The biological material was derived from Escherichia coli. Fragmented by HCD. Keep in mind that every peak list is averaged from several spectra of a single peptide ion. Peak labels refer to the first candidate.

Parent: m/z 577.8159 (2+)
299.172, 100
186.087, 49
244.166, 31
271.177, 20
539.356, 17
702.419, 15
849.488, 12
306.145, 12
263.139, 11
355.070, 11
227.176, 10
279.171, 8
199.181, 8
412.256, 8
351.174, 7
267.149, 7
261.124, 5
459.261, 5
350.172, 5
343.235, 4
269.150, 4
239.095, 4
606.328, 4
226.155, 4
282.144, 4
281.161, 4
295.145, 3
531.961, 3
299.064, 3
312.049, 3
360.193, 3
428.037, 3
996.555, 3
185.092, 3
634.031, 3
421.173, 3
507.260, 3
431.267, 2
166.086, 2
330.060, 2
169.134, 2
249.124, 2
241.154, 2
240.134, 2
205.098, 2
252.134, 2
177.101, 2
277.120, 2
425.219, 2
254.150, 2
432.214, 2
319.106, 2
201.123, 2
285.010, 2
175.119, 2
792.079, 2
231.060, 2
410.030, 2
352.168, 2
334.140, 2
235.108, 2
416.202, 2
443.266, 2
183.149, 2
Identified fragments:
m/z 244.166: y2 +PK
m/z 343.235: y3 +V
m/z 539.356: y5 +PV
m/z 702.419: y6 +Y
m/z 849.488: y7 +F
m/z 996.555: y8 +F
m/z 306.145: b3 +TGF
m/z 226.155: y2-H2O
m/z 352.168: int(GFF)
m/z 360.193: int(YPV)
m/z 459.261: int(YPVV)
m/z 507.260: int(FYPV)
Assignment: TGFFYPVVPK [confident, 99%]
Modified residues: none
Elemental formula: C59H83N11O13
Calculated monoisotopic mass: 1153.6172 Da
Matched intensity: 24%
Taxon: Escherichia coli